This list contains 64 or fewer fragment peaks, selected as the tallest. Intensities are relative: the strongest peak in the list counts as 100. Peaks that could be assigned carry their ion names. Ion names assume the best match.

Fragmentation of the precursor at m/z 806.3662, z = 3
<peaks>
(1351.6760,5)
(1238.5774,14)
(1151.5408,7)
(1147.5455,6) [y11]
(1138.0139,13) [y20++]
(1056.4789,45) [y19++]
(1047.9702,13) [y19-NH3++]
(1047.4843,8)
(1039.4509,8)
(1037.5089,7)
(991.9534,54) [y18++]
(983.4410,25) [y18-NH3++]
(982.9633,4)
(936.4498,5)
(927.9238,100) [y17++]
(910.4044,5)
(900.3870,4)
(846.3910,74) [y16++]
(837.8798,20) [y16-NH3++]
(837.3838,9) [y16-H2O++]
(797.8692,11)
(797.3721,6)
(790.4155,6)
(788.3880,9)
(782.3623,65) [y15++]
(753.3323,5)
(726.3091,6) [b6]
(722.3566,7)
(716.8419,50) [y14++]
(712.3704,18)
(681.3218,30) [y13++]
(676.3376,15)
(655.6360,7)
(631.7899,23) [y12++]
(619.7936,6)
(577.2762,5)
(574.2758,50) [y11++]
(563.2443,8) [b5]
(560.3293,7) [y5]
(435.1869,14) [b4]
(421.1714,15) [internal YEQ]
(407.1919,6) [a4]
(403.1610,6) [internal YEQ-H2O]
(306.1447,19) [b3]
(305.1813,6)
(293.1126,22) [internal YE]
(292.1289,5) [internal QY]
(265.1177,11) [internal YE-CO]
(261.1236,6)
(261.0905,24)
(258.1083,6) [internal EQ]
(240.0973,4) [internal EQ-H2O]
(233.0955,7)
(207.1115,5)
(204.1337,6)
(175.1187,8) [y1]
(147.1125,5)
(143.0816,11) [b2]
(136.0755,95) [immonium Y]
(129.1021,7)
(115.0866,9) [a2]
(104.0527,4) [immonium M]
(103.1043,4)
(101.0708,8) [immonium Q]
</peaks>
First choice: AAYEQYQMAVDGAQSEDRASAR [very high]
Modifications: none; Elemental formula: C99H153N31O38S; Theoretical neutral mass: 2416.0714 Da; Explained intensity: 79%; Bonds covered: 12 of 21
Probable co-eluting peptide: MEISNTSHPFYTGK/2 at m/z 806.38, with y1 147.1125; y2 204.1337; b2 261.0905; y3 305.1813; y6 712.3704; b8 900.3870; y9 1037.5089; y10 1151.5408; y11 1238.5774

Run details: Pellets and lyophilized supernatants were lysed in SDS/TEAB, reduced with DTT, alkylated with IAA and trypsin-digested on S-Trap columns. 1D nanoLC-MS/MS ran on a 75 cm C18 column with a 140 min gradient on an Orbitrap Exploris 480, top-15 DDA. Digestion of the proteins employed trypsin. Spectra were recorded on Orbitrap Exploris 480 using HCD fragmentation.